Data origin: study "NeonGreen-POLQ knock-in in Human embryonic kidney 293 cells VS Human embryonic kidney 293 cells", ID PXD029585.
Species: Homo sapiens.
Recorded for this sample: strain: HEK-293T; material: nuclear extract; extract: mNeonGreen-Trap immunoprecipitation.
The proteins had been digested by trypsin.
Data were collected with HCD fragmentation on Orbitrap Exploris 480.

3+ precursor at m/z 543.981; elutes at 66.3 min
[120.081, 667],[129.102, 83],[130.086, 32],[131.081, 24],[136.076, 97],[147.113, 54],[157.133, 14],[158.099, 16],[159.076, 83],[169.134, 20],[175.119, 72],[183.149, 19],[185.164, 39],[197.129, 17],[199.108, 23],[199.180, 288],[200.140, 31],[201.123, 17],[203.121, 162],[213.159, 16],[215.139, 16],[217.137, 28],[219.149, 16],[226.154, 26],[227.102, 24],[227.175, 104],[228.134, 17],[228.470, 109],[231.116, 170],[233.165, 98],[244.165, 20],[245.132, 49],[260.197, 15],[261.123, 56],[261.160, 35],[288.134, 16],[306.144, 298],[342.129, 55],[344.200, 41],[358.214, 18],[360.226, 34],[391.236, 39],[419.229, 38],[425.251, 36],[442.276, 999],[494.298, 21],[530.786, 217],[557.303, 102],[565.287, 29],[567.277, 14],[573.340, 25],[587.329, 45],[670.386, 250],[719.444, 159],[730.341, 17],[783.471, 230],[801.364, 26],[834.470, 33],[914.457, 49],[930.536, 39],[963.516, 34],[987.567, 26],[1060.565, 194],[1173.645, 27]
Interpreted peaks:
ion	m/z
y1 +K	147.113
y2 +L	260.197
y4 +YA	494.298
y6 +PK	719.444
y6 2+	360.226
y7 +D	834.470
y8 +E	963.516
y9 +P	1060.565
y9 2+	530.786
y10 +L	1173.645
y10 2+	587.329
b2 +II	227.175
b3 +M	358.214
y1-H2O	129.102
y1-NH3	130.086
a2	199.180
int. PED	342.129
int. IMV	344.200
int. PEDPK	567.277
int. PKYAL	573.340
int. PEDPKY	730.341
immonium Y	136.076
Candidate: IIMVLPEDPKYALK (confident)
Formula: C77H128N16O20S
Matched intensity: 28%
Bond coverage: 10 of 13
Species: Homo sapiens